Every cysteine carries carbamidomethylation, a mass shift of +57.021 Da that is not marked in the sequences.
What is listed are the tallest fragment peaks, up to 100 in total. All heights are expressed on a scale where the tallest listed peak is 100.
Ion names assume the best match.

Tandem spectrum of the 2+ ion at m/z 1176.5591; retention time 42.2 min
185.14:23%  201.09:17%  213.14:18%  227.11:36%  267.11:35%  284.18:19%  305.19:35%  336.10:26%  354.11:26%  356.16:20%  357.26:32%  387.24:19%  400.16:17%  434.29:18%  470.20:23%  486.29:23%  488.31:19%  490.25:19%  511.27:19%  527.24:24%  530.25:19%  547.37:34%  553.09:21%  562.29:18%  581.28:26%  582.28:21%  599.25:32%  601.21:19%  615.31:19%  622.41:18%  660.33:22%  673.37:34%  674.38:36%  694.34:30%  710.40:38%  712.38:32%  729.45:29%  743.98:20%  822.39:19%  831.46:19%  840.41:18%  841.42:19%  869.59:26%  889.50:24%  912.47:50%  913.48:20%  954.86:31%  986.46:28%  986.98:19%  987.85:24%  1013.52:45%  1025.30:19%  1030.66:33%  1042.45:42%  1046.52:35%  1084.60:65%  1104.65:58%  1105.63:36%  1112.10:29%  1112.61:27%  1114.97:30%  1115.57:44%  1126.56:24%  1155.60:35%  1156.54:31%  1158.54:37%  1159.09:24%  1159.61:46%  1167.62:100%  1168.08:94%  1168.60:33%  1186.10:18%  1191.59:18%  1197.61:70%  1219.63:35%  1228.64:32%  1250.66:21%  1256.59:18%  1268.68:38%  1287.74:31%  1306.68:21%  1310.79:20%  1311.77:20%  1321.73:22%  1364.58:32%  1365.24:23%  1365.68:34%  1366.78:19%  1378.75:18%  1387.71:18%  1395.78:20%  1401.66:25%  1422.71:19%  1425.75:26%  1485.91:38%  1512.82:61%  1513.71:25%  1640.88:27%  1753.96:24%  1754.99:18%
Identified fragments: 1167.62 (p-H2O(2+)) | 1197.61 (y11) | 1084.60 (y10) | 1512.82 (y14) | 912.47 (y8) | 1013.52 (y9) | 1042.45 (b9) | 1268.68 (b11) | 710.40 (y6) | 1155.60 (b10) | 267.11 (b2) | 305.19 (y3) | 547.37 (y5) | 712.38 (b6) | 599.25 (b5) | 1156.54 (b10 isotope) | 694.34 (b6-H2O) | 1112.10 (y20(2+)) | 1640.88 (y15) | 336.10 (b3-H2O) | 581.28 (b5-H2O) | 1425.75 (y13) | 354.11 (b3) | 1513.71 (y14 isotope) | 1753.96 (y16) | 1321.73 (b12-H2O) | 1250.66 (b11-H2O) | 913.48 (y8 isotope) | 1310.79 (y12) | 822.39 (b7-H2O) | 1422.71 (b13-H2O) | 530.25 (y5-NH3) | 1754.99 (y16 isotope) | 434.29 (y4) | 840.41 (b7) | 201.09 (y2-NH3)
Shortlist: {"EHSMNLQSDILATSDYLESAK": "99%"}
PTMs: none; Formula: C99H158N26O38S; Monoisotopic mass: 2351.0951 Da; Mass error: +3.6 ppm; Bond coverage: 16 of 20; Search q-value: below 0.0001; Protein's organism: Nitrosopumilus maritimus; Measured neutral mass: 2351.104 Da; Stretches of unproven order: M4-N5, S14-D15, S19-K21

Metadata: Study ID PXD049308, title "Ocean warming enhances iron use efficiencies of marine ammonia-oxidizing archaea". The sample comes from Nitrosopumilus maritimus SCM1. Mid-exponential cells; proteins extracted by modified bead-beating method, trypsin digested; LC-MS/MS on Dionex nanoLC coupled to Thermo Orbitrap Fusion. The sample: strain: SCM1; material: whole cells; medium: trace metal clean medium with 1 mM ammonia. Protein cleavage by trypsin. The instrument in this experiment was Orbitrap Fusion. Fragment m/z values are accurate only to about 0.5.